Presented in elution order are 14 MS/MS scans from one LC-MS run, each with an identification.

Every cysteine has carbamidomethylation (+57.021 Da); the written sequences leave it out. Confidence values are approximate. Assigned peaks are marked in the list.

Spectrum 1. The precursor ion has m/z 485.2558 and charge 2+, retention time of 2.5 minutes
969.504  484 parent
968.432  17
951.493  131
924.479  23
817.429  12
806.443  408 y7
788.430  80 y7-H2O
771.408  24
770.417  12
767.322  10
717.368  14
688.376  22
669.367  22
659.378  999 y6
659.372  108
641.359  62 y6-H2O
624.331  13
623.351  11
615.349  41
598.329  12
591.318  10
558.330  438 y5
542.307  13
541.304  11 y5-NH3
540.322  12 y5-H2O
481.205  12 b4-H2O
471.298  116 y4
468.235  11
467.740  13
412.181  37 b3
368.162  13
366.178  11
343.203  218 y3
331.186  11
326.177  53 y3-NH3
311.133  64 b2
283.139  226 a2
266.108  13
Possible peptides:
  YFTSKPAR 0.99

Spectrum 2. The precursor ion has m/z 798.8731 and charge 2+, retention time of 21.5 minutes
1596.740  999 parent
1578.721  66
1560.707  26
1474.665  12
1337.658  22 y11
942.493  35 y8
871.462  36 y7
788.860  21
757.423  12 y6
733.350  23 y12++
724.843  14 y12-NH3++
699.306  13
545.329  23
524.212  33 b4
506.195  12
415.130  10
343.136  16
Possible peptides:
  MQTYMANPDKIER 0.90

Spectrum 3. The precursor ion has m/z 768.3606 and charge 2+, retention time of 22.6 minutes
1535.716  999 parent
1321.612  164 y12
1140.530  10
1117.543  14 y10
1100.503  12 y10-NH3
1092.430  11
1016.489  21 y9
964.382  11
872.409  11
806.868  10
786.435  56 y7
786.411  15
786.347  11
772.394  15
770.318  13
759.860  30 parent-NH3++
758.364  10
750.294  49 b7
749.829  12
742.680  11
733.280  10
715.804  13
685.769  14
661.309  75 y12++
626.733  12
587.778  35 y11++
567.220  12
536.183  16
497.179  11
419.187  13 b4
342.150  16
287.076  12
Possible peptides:
  DVFGTDDPEEVGKK 0.90

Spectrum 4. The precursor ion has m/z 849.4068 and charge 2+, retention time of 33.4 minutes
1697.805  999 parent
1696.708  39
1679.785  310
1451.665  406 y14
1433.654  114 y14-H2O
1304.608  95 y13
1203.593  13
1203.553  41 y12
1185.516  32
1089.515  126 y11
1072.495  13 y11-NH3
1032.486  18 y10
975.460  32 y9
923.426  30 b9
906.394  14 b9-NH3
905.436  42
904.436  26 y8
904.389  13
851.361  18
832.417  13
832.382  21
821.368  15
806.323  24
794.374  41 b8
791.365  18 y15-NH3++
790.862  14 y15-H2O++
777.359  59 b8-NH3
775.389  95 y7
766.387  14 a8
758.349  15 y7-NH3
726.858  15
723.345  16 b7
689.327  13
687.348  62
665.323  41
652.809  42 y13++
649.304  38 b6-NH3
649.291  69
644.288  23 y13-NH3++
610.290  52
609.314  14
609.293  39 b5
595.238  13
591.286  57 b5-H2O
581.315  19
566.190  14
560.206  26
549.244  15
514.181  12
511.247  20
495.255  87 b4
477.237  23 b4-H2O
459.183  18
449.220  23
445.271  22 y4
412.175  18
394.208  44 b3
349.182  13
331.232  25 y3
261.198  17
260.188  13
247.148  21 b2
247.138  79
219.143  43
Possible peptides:
  VFFTNGGAESNENAIK 0.99

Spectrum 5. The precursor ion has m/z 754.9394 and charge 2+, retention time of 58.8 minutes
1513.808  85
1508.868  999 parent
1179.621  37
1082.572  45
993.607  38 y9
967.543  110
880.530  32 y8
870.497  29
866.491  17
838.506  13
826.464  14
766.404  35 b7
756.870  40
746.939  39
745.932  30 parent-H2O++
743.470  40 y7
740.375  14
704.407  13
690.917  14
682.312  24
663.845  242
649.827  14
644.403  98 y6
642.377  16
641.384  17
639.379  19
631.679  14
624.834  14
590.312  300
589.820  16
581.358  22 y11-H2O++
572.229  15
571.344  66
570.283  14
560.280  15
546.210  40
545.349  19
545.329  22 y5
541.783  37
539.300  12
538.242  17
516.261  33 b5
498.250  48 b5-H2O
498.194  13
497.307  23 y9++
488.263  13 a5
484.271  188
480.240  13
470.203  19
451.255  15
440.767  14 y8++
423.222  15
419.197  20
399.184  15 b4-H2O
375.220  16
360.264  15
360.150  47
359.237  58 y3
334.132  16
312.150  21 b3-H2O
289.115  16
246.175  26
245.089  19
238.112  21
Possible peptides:
  DITSVIHVVSVALR 0.90

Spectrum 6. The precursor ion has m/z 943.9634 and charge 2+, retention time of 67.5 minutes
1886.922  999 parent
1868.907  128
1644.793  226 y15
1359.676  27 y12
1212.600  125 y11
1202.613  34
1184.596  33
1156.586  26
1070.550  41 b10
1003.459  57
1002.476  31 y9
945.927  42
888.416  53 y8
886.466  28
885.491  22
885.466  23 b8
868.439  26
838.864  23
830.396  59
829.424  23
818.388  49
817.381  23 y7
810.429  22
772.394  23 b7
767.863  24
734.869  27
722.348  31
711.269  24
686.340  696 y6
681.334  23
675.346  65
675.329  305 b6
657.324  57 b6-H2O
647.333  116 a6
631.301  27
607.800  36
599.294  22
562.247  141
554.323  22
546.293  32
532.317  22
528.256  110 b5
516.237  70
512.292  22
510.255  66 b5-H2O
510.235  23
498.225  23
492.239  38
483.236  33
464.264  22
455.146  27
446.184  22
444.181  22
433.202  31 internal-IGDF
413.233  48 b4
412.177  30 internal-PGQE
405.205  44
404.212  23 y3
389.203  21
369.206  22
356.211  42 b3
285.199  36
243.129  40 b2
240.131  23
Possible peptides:
  LEIGDFPINAMPGQEQK 0.99

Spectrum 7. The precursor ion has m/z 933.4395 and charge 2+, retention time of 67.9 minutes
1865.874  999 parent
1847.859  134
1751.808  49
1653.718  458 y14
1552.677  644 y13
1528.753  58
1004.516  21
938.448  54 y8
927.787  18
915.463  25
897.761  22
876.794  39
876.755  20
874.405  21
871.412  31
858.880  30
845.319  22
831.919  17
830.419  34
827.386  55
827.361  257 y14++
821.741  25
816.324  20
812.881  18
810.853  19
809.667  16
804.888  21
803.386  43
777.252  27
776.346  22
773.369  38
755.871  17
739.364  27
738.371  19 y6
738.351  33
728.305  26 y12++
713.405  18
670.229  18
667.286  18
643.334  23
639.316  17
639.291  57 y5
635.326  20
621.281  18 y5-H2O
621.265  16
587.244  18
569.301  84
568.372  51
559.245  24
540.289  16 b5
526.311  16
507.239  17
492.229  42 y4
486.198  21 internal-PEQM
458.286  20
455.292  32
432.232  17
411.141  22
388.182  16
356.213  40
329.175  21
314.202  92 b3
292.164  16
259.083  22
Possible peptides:
  IVTPEQMEEAVFTDEK 0.90

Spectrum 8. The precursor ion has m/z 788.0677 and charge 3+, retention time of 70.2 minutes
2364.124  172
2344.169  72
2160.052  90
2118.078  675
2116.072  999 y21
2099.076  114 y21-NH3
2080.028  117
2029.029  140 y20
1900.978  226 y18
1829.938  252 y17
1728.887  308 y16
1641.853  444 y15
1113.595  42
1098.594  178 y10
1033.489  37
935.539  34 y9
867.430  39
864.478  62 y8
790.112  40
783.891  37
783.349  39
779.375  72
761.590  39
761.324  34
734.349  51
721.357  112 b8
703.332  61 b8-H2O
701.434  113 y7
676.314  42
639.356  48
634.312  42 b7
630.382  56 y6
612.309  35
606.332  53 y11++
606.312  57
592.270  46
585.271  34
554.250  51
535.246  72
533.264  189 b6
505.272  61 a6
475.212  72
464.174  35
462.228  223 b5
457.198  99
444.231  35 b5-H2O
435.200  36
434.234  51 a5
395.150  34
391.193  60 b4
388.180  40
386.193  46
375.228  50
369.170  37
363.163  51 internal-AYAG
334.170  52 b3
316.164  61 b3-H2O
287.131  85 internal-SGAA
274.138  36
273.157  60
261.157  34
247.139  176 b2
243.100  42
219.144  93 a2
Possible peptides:
  FVSGAATSPFADIYAYAGGQLKK 0.99

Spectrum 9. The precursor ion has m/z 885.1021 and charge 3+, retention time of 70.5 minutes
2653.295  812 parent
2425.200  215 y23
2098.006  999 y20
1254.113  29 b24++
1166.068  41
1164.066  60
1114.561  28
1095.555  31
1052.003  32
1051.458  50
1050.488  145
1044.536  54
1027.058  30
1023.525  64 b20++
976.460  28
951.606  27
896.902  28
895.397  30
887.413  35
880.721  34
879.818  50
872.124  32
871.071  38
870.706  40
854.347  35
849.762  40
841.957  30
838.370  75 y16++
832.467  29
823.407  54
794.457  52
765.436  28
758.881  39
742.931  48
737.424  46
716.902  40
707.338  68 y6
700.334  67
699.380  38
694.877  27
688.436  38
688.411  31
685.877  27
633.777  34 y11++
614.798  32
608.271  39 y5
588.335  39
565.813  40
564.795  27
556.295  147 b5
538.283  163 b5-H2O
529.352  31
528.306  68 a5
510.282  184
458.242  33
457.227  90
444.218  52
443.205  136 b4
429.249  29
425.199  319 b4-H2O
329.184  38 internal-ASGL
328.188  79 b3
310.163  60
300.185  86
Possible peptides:
  EVVDIPLVLHGASGLSDEDVSDCVK 0.90

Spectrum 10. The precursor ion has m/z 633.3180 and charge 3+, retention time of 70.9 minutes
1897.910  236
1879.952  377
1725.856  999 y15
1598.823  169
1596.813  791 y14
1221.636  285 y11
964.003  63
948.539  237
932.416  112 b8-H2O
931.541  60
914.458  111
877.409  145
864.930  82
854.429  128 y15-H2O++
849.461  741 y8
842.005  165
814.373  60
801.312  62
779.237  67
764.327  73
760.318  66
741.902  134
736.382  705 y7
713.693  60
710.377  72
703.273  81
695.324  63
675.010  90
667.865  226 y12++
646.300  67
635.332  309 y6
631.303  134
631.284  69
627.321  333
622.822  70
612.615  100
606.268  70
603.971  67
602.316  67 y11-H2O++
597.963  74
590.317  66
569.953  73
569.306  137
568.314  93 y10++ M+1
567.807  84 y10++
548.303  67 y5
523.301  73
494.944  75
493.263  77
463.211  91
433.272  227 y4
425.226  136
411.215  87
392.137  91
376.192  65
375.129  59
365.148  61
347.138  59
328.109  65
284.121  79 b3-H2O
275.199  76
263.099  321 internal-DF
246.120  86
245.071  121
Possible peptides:
  ATEDFLSWVITSDTGKK 0.99

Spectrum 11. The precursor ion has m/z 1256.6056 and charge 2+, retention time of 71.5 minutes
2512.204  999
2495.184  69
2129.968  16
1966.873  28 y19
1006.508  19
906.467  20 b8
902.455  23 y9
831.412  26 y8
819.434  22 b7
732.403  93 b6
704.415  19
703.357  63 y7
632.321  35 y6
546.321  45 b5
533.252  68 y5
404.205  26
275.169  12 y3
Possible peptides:
  VGIIYWSSTGNTEAMAQAVEEGAK 0.90

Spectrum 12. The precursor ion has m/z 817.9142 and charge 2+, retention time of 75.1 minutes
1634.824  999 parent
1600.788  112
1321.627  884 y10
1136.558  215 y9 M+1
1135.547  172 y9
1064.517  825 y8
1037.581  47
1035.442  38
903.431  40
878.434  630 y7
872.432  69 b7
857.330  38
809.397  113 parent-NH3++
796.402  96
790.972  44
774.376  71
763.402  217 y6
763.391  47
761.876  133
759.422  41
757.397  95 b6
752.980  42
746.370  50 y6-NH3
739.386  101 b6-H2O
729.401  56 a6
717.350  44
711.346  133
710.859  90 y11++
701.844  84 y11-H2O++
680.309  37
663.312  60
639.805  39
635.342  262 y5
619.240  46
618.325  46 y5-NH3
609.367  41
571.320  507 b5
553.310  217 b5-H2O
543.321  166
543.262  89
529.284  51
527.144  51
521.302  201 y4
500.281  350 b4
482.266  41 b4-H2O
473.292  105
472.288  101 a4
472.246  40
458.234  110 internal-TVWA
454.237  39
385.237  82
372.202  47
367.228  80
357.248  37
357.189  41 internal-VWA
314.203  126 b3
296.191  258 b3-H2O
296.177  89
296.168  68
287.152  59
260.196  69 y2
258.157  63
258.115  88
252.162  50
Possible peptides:
  LTVWAWDQNFNIK 0.99

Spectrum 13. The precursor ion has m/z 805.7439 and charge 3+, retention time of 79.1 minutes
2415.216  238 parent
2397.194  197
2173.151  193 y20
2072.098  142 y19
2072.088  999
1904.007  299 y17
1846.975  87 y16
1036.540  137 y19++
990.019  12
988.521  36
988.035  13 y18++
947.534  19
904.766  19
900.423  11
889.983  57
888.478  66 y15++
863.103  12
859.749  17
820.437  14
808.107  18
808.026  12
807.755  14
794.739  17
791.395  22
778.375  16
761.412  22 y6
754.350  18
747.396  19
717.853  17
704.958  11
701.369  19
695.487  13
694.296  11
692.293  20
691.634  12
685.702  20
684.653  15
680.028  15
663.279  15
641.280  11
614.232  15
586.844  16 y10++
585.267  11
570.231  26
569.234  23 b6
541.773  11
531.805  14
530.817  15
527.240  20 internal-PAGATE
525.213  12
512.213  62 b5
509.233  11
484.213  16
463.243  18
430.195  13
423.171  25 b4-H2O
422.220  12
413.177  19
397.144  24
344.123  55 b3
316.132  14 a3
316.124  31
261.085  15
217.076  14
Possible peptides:
  [Gln->pyro-Glu]-QMTPAGATEIMEIIGKDETIKR 0.90

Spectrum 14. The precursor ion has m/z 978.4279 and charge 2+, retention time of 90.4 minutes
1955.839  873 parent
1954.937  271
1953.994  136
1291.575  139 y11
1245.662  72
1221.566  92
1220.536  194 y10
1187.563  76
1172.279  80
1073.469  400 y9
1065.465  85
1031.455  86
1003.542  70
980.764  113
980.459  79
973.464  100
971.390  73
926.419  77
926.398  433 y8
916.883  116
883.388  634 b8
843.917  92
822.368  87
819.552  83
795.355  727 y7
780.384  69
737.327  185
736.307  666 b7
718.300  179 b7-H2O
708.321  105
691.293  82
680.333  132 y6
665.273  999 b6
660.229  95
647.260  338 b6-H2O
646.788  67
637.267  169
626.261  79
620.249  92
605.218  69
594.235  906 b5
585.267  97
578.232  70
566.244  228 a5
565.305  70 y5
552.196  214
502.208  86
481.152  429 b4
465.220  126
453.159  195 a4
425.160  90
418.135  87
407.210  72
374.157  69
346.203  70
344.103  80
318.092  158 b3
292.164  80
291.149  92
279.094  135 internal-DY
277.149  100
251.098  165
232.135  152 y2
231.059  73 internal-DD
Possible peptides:
  SDDYLAAFFMDDYIGGR 0.99

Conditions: Protein cleavage by trypsin.